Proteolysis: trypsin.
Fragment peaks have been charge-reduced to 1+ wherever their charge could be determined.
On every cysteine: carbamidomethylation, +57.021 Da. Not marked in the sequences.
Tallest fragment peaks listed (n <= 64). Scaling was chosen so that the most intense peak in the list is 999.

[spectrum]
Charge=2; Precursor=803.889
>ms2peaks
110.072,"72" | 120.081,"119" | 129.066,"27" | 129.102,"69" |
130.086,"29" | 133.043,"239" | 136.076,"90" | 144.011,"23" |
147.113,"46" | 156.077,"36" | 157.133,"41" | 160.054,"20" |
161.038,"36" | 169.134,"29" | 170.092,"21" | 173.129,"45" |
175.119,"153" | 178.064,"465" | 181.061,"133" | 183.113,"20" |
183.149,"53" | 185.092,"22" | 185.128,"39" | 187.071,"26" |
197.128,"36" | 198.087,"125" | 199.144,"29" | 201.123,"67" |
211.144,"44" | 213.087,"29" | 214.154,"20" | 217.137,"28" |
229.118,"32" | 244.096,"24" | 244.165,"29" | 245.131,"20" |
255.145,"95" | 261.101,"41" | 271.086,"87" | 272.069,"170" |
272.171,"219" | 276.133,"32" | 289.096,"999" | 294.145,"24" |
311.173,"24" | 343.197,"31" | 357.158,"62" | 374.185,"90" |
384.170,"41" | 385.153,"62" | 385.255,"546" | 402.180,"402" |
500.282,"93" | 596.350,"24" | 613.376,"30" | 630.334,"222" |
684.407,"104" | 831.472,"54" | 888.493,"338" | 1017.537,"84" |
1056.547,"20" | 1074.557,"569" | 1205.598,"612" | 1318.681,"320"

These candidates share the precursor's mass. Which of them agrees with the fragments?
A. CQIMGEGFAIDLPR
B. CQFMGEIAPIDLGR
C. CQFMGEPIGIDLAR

A: CQIMGEGFAIDLPR. Matching b and y ions: 13 for A, 3 for B and 3 for C.

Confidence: high, 99%
Ion assignments: 289.096 is b2, 1205.598 is y11, 1074.557 is y10, 385.255 is y3, 402.180 is b3, 888.493 is y8, 1318.681 is y12, 133.043 is a1, 272.171 is y2, 272.069 is b2-17, 175.119 is y1, 120.081 is immonium F, 684.407 is y6, 255.145 is y2-17, 500.282 is y4, 374.185 is a3, 271.086 is b2-18, 1017.537 is y9, 201.123 is ID-28 internal, 385.153 is b3-17, 831.472 is y7, 183.149 is LP-28 internal, 211.144 is LP internal, 157.133 is AI-28 internal, 261.101 is a2, 384.170 is b3-18, 185.128 is AI internal, 229.118 is ID internal, 276.133 is GFA internal, 217.137 is IM-28 internal, 187.071 is GE internal, 1056.547 is y10-18, 245.131 is IM internal